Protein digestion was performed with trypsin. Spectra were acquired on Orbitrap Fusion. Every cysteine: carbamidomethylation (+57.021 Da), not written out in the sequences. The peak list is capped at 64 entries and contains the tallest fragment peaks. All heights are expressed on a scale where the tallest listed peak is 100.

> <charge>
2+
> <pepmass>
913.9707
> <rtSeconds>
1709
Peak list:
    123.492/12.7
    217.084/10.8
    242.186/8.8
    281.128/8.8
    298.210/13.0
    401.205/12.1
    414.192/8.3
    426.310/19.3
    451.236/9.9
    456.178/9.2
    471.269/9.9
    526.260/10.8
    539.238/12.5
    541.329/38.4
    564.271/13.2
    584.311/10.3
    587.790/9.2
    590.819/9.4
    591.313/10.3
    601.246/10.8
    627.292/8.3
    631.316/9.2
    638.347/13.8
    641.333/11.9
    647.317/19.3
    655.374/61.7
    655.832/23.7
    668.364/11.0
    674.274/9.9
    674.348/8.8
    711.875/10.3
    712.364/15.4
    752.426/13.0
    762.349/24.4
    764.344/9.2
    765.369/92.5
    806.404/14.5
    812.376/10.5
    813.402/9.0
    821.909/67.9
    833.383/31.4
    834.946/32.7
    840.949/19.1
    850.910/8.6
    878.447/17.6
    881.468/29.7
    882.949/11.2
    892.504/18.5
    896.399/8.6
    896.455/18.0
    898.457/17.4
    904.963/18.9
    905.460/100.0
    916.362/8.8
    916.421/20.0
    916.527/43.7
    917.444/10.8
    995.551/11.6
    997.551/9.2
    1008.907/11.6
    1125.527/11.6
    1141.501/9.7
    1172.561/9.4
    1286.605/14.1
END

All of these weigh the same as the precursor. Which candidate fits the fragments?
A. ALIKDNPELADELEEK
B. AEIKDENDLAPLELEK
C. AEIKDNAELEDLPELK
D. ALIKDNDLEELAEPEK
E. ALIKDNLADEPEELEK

A
Matched fragment ions of the b and y series: 16 for A, 1 for B, 1 for C, 9 for D and 11 for E.

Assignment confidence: 0.99
Marked peaks: 242.19 (int IK), 298.21 (b3), 426.31 (b4), 541.33 (b5), 590.82 (b11++), 638.35 (b6-NH3), 647.32 (y5), 655.37 (b6), 711.88 (b13++), 752.43 (b7), 762.35 (y6), 765.37 (y13++), 813.40 (y14-NH3++), 821.91 (y14++), 833.38 (y7), 878.45 (y15++), 881.47 (b8), 904.96 (precursor-H2O++), 905.46 (precursor-NH3++), 1172.56 (y10), 1286.61 (y11)